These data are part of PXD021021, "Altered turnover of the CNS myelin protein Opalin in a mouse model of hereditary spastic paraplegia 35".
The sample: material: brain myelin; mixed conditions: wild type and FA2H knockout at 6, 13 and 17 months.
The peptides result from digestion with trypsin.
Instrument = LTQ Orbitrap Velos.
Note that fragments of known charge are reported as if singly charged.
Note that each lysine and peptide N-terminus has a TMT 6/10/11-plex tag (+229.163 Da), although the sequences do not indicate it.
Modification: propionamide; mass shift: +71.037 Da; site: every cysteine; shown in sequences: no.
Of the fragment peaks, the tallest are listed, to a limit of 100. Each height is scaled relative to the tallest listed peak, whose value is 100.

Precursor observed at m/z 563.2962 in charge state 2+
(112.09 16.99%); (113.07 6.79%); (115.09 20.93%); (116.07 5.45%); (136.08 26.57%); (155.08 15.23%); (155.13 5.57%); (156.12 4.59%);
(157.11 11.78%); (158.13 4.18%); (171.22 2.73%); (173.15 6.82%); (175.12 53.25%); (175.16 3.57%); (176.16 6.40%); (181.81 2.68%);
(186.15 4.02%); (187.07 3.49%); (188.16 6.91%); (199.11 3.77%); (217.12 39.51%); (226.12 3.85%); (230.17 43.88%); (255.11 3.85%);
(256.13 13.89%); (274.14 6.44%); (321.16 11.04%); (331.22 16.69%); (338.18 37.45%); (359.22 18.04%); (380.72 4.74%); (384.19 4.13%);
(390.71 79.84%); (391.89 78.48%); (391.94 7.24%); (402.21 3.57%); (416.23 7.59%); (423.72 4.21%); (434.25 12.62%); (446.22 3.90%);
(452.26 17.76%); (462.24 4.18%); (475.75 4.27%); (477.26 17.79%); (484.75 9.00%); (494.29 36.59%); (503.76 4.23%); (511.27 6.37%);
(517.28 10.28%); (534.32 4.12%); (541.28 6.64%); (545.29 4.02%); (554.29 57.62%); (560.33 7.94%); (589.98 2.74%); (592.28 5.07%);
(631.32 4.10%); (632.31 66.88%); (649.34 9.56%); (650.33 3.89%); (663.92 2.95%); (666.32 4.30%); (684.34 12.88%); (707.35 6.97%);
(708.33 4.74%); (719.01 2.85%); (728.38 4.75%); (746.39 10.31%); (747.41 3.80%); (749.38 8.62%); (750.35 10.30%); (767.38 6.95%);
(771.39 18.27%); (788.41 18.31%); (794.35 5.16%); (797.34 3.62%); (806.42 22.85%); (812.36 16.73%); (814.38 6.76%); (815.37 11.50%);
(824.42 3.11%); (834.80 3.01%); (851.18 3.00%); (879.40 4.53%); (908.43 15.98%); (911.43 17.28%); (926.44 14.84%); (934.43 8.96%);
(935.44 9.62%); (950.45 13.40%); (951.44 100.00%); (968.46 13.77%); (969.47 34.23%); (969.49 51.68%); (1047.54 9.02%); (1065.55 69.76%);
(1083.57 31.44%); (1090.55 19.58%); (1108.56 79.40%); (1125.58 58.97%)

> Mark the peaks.
175.12 (y1 +R), 338.18 (y2 +Y), 494.29 (y3 +R), 767.38 (y6 +GTD), 384.19 (y6^2+), 359.22 (b1 +E), 416.23 (b2 +G), 517.28 (b3 +T), 632.31 (b4 +D), 788.41 (b5 +R), 157.11 (y1-18), 321.16 (y2-17), 477.26 (y3-17), 749.38 (y6-18), 750.35 (y6-17), 771.39 (b5-17), 331.22 (a1), 554.29 (p-18^2+), 1125.58 (p), 112.09 (immonium R-17), 136.08 (immonium Y), 230.17 (tag ion)

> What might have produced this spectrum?
1. EGTDRYR, 95%

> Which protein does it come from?
Immunoglobulin superfamily member 8 (Igsf8, Q8R366), residues 246 to 252.

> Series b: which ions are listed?
b1, b2, b3, b4 and b5.

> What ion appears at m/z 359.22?
m/z 359.22 is due to b1, that is, the first residue (E), charge 1+.

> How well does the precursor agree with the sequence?
We calculate m/z 563.2961, so the error is +0.1 ppm.